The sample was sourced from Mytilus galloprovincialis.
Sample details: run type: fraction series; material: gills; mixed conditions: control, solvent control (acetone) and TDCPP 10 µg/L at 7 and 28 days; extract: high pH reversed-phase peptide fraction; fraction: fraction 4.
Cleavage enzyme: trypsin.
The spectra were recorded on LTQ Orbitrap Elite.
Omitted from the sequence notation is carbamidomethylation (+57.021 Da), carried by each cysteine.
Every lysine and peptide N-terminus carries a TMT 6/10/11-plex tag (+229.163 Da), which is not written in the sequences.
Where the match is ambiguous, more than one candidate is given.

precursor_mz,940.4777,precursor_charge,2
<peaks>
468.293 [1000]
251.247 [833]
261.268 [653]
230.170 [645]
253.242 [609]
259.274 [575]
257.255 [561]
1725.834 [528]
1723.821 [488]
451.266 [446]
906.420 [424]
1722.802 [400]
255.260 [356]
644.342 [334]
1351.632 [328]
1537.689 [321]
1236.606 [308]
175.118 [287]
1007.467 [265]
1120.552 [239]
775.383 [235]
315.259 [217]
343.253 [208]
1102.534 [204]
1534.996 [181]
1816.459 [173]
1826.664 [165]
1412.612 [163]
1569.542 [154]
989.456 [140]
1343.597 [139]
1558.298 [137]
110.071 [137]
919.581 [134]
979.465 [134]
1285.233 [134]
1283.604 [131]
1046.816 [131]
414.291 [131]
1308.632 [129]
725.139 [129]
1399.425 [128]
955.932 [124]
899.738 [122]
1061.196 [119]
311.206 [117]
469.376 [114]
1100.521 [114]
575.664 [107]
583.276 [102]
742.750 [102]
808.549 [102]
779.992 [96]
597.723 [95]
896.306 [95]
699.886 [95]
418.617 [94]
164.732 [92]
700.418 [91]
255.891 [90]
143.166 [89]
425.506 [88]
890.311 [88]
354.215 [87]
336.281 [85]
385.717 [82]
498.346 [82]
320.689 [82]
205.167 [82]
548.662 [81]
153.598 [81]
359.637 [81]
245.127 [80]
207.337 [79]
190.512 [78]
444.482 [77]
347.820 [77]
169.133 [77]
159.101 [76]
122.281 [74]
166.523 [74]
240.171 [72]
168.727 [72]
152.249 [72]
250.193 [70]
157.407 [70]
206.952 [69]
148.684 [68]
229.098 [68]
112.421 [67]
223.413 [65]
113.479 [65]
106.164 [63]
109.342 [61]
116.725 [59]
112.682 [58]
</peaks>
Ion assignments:
175.118,y1 +R
468.293,y4 +PPV
1236.606,y10
1351.632,y11 +D
1537.689,y13 +AD
343.253,b1 +L
414.291,b2 +A
644.342,b4 +DD
775.383,b5 +M
906.420,b6 +M
1007.467,b7 +T
1120.552,b8 +I
1283.604,b9 +Y
354.215,y3-NH3
451.266,y4-NH3
989.456,b7-H2O
1102.534,b8-H2O
315.259,a1
230.170,tag ion
Top hit: LADDMMTIYEPPVR
Assignment confidence: high
PTMs: only the fixed ones; Calculated mass: 1878.9422 Da; Share of listed intensity explained: 34%; Backbone bonds with an ion: 11 of 13; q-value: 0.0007; Source protein: EF-hand domain-containing protein 1 (MGAL_10B034900, A0A8B6DR40); Protein positions: 1596-1609; Taxon: Mytilus galloprovincialis; Precursor neutral mass: 1878.941 Da; Order taken from the database: P11-V13